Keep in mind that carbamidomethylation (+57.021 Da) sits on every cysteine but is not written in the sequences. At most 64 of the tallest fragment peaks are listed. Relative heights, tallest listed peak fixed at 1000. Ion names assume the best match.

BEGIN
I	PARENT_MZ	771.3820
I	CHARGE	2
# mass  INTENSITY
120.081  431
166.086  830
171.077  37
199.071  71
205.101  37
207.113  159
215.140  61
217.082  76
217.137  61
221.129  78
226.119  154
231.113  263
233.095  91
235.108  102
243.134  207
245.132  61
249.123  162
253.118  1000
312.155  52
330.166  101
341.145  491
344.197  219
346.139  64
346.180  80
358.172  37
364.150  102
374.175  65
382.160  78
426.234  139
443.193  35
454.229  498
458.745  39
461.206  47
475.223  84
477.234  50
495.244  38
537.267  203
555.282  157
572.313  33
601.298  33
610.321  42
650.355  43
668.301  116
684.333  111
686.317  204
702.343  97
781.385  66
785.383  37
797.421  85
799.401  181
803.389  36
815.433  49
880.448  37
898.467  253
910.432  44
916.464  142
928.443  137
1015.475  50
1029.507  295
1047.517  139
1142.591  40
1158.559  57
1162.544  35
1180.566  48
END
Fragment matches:
166.086  y1
253.118  y2
382.160  y3
495.244  y4
249.123  b2
702.343  b6
815.433  b7
1047.517  b9
235.108  y2-H2O
364.150  y3-H2O
477.234  y4-H2O
1162.544  y10-H2O
231.113  b2-H2O
344.197  b3-H2O
684.333  b6-H2O
797.421  b7-H2O
898.467  b8-H2O
1029.507  b9-H2O
1142.591  b10-H2O
221.129  a2
199.071  int(ES-H2O)
205.101  int(TM-CO)
215.140  int(TI)
217.082  int(ES)
217.137  int(ML-CO)
226.119  int(PQ)
233.095  int(TM)
243.134  int(LE)
245.132  int(ML)
312.155  int(DIT-H2O)
330.166  int(DIT)
341.145  int(PQD)
346.180  int(ITM)
374.175  int(MLE)
454.229  int(IPQD)
461.206  int(DITM)
475.223  int(TMLE)
686.317  int(PQDITM)
120.081  imm F
Matches:
1. FTIPQDITMLESF: 0.99
Modifications: none; Elemental formula: C71H108N14O22S; Calculated mass: 1540.7483 Da; Precursor mass error: +0.7 ppm; Intensity explained: 78%; Bond coverage: 7 of 12; Measured neutral mass: 1540.749 Da; Residues the ladder does not order: F1-T2, I3-D6, T8-M9

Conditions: Biological source: Arabidopsis thaliana. Experimental condition: strain: Col-0; material: root; treatment: biotin 150 µM, 1 h; extract: streptavidin pull-down of biotinylated proteins. The proteins had been digested by trypsin. MS used: Q Exactive HF. Fragments with a clear isotope pattern were recalculated as singly charged ions.